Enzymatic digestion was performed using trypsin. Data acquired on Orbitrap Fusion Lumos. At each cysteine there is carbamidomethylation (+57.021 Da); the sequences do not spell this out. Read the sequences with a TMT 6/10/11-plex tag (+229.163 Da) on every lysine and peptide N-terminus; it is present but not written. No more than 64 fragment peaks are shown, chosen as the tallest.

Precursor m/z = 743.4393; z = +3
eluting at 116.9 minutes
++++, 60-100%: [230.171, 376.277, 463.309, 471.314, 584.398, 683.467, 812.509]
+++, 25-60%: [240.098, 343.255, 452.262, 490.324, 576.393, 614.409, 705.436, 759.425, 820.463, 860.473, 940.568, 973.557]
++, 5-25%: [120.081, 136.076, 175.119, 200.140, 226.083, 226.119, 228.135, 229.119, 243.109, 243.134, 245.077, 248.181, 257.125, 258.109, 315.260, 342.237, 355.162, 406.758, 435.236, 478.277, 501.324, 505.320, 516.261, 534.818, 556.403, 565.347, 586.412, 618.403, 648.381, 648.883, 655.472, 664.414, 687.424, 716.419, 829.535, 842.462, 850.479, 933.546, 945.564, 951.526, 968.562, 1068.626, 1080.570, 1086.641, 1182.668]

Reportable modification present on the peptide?
Negative.

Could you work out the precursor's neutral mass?
M = (m/z − 1.00728) × 3 = 2227.296 Da.

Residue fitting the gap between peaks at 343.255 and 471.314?
Here the gap is 128.059, a match for glutamine (Q) with its residue mass of 128.059.

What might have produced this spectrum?
LQIVEQQNLIDELSK
Confidence: very high, 99%

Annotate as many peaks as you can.
m/z 376.277: y1+
m/z 463.309: y2+
m/z 576.393: y3+
m/z 705.436: y4+
m/z 820.463: y5+
m/z 933.546: y6+
m/z 343.255: b1+
m/z 471.314: b2+
m/z 584.398: b3+
m/z 683.467: b4+
m/z 812.509: b5+
m/z 940.568: b6+
m/z 1068.626: b7+
m/z 1182.668: b8+
m/z 687.424: y4-H2O+
m/z 315.260: a1+
m/z 556.403: a3+
m/z 655.472: a4+
m/z 200.140: int(NL-CO)
m/z 228.135: int(NL)
m/z 229.119: int(VE)
m/z 240.098: int(EQ-H2O)
m/z 243.109: int(QN)
m/z 243.134: int(EL)
m/z 245.077: int(DE)
m/z 257.125: int(QQ)
m/z 258.109: int(EQ)
m/z 230.171: cleaved tag
Looks chimeric with: IFPGDTILETGEVIPPM[Oxidation]R [z=3] - y1+ 175.119, b2+ 490.324, y4+ 516.261, b5+ 759.425, b6+ 860.473, b7+ 973.557, b8+ 1086.641